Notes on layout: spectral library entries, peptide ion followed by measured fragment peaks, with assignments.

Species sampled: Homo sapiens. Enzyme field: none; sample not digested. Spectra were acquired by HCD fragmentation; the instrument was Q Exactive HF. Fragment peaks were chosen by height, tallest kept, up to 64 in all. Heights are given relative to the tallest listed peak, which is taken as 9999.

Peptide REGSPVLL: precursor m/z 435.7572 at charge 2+
69.590 | 139
69.592 | 113
70.066 | 1516 imm. P
72.081 | 513 imm. V
74.061 | 124
84.045 | 183 imm. E-H2O
84.081 | 280
86.097 | 9999 imm. L/I
102.055 | 223 imm. E
110.072 | 151
116.071 | 105
118.087 | 106
120.081 | 323
129.103 | 422
132.102 | 3071 y1
136.076 | 145
143.118 | 165
155.082 | 107
157.134 | 134
169.134 | 112
171.113 | 125
173.093 | 159
173.129 | 107
185.129 | 204
187.109 | 157
199.181 | 231
211.633 | 479
245.186 | 2237 y2
250.135 | 1326
255.127 | 378 b5-H2O++
264.133 | 828 b5++
265.156 | 195
301.162 | 155
392.640 | 188
412.194 | 479 b4-H2O
430.205 | 1471 b4
527.262 | 158 b5
581.304 | 118
598.331 | 2949 a6
598.385 | 113
626.326 | 5605 b6
711.416 | 871 a7
739.411 | 857 b7
How sure: probable, 90%

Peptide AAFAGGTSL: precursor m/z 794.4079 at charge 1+
120.081 | 5712 imm. F
143.082 | 552 b2
189.087 | 850 int(TS)
191.118 | 598 int(AF-CO)
200.103 | 572
211.640 | 571
216.098 | 1055 int(GGT)
219.114 | 1781 int(AF)
219.134 | 2763 y2
228.098 | 730
245.129 | 2170
257.125 | 1080
269.125 | 1656
271.141 | 1649
276.135 | 664 int(FAG)
283.140 | 589
284.161 | 829
285.120 | 2368
287.136 | 2123 int(AGGT)
290.150 | 9999 b3
302.150 | 1071
302.172 | 723 y3-H2O
303.130 | 1053 int(GGTS)
316.166 | 727
318.146 | 625
320.182 | 861 y3
328.162 | 1655
333.157 | 591 int(FAGG)
333.193 | 1160 a4
338.147 | 583
340.161 | 678
341.183 | 548
346.176 | 655
347.172 | 1356 int(AFAG)
356.157 | 1671
359.172 | 1351
359.194 | 1694 y4-H2O
361.188 | 2614 b4
372.187 | 530
373.188 | 1908
374.167 | 740
376.199 | 570
390.214 | 1784 a5
398.204 | 1387
404.194 | 983
411.199 | 1326
416.193 | 701
416.218 | 2990 y5-H2O
418.209 | 1565 b5
429.208 | 754
430.209 | 1919
434.231 | 803
447.235 | 1383 a6
460.218 | 657
469.243 | 850
475.231 | 1548 b6
487.229 | 616
487.253 | 950 y6-H2O
503.226 | 538
505.261 | 1025 y6
531.256 | 793
558.268 | 1909 b7-H2O
576.278 | 689 b7
645.300 | 554 b8-H2O
How sure: confident, 99%

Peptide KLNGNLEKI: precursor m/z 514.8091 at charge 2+
72.082 | 1522
84.045 | 383 imm. E-H2O
84.081 | 3322 imm. K-NH3
86.097 | 3498 imm. L/I
87.056 | 337 imm. N
88.040 | 291
101.108 | 350 a1
102.056 | 851 imm. E
110.072 | 839
129.066 | 317
129.103 | 9999
132.102 | 1213 y1
136.076 | 854
143.082 | 663
147.113 | 350
150.059 | 386
171.077 | 908
187.145 | 505
188.103 | 1278
189.087 | 1225
197.165 | 448
198.088 | 619
201.124 | 2527
213.100 | 383
216.098 | 1000
217.082 | 1402
229.119 | 2964
240.135 | 1213
242.187 | 340 b2
243.171 | 327 y2-NH3
258.146 | 311
260.197 | 1622 y2
263.107 | 1031
283.177 | 321
334.187 | 463
336.688 | 1333
352.197 | 318
358.162 | 340
399.200 | 441 int(LNGN)
437.179 | 309
458.267 | 1510
504.278 | 624
505.805 | 333 parent-H2O++
506.296 | 779 parent-NH3++
510.269 | 424 b5-NH3
511.217 | 415
520.253 | 304
528.241 | 392
559.285 | 382
575.316 | 607
584.251 | 1442
623.355 | 367 b6-NH3
640.378 | 804 b6
672.369 | 3679
673.382 | 347
699.279 | 602
741.429 | 305 a7
751.410 | 300 b7-H2O
752.394 | 657 b7-NH3
769.421 | 1716 b7
783.400 | 337
787.432 | 893 y7
801.411 | 1385
900.518 | 618 y8
How sure: confident, 99%

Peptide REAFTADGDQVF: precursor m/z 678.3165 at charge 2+
101.072 | 1921 imm. Q
110.072 | 701
120.081 | 3274 imm. F
129.067 | 400
129.103 | 1056
133.061 | 724
136.076 | 436
166.087 | 3725 y1
173.056 | 1719 int(DG)
183.114 | 574
187.072 | 610 int(AD)
190.082 | 587
200.140 | 618
212.852 | 572
212.862 | 835
212.873 | 530
215.140 | 558
244.093 | 1648 int(DQ)
265.155 | 1871 y2
283.104 | 420
286.152 | 644 b2
288.083 | 1664 int(DGD)
288.120 | 424 int(TAD)
301.115 | 832 int(GDQ)
301.160 | 787
329.669 | 1009 b6-H2O++
338.677 | 453 b6++
341.109 | 585
357.189 | 853 b3
359.121 | 1069 int(ADGD)
375.204 | 528 y3-H2O
396.188 | 825 b7++
398.131 | 576
416.141 | 724 int(DGDQ)
460.167 | 454
473.209 | 767 b9-H2O++
476.264 | 463 a4
481.721 | 474
482.215 | 510 b9++
482.713 | 651
487.177 | 395
504.257 | 2837 b4
537.238 | 800 b10-H2O++
587.295 | 809 b5-H2O
588.232 | 415
595.776 | 760 b11++
605.305 | 3576 b5
648.348 | 904 a6
651.350 | 860
660.350 | 795
676.342 | 4211 b6
791.369 | 4099 b7
848.389 | 2016 b8
945.409 | 706 b9-H2O
946.405 | 812 b9-H2O isotope
963.418 | 6777 b9
980.445 | 641
1063.478 | 987 a10
1074.464 | 534
1091.476 | 9999 b10
1162.550 | 643 a11
1163.557 | 679 a11 isotope
1190.540 | 509 b11
1191.548 | 793
How sure: confident, 99%

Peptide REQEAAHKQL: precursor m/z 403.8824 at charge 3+
84.045 | 1186 imm. E-H2O
84.081 | 5165 imm. K-NH3
86.097 | 3979 imm. L/I
101.072 | 604 imm. Q
102.056 | 980 imm. E
110.072 | 2091 imm. H
112.051 | 1434
116.071 | 472
120.081 | 617
126.128 | 587
129.103 | 9999
130.050 | 512
132.102 | 1080 y1
134.641 | 687
141.066 | 1010
141.102 | 797
143.118 | 607
154.086 | 489
158.118 | 653
159.077 | 1793
169.097 | 499
175.119 | 629
183.149 | 761
187.072 | 982
197.129 | 591
199.108 | 854
203.176 | 715
212.214 | 1720
223.064 | 457
226.155 | 981
227.103 | 806
240.134 | 462
265.286 | 659
266.162 | 528
286.151 | 497 b2
301.162 | 559
360.868 | 784
376.890 | 760
383.720 | 606
385.779 | 563
385.840 | 558
388.548 | 632
388.877 | 493
398.208 | 534 parent-NH3+++
414.210 | 991 b3
421.993 | 520
439.955 | 1589
447.766 | 1301
462.754 | 518 y8++
475.744 | 1632 b8++
476.754 | 1315
485.320 | 876
501.290 | 1312
509.294 | 632
513.313 | 1520
539.774 | 834 b9++
540.268 | 829
540.800 | 1010
543.253 | 1549 b4
548.780 | 535
549.806 | 2097
614.291 | 720 b5
685.326 | 786 b6
822.381 | 520 b7
How sure: confident, 99%